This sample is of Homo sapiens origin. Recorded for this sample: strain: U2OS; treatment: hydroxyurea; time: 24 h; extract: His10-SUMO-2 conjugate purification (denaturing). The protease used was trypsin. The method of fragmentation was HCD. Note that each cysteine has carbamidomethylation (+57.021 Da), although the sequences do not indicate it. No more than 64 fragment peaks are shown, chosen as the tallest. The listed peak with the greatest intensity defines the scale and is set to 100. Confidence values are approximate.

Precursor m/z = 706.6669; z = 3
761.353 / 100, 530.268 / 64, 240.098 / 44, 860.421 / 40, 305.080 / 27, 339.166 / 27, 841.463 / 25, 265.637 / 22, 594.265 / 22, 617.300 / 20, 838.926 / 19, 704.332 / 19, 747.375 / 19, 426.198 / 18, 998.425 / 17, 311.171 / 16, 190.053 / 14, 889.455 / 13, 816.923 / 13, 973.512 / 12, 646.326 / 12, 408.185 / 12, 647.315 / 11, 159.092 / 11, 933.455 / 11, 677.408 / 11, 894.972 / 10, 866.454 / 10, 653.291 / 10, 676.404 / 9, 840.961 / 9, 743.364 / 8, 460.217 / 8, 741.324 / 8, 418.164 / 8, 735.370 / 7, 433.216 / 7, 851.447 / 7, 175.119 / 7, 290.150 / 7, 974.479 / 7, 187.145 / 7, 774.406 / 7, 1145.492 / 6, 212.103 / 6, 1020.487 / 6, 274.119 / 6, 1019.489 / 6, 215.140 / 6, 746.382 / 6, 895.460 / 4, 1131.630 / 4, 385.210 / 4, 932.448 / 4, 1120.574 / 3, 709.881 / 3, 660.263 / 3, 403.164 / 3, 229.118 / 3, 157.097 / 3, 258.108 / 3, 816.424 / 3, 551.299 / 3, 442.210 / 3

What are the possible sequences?
(pyro)-QQVSWEQEFLVGSSPGGSGR (prob. 0.99)

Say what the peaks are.
157.097 internal VG; 159.092 immonium W; 175.119 y1; 212.103 a2; 240.098 b2; 258.108 internal EQ; 265.637 y6^2; 274.119 internal SW; 311.171 a3; 339.166 b3; 403.164 internal SWE; 408.185 b4-18; 426.198 b4; 433.216 y5; 530.268 y6; 594.265 b5-18; 617.300 y7; 704.332 y8; 741.324 b6; 761.353 y9; 860.421 y10; 973.512 y11; 998.425 b8; 1120.574 y12; 1145.492 b9

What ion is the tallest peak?
The ion observed at m/z 761.353 is y9. It represents the last 9 residues (GSSPGGSGR), charge 1+.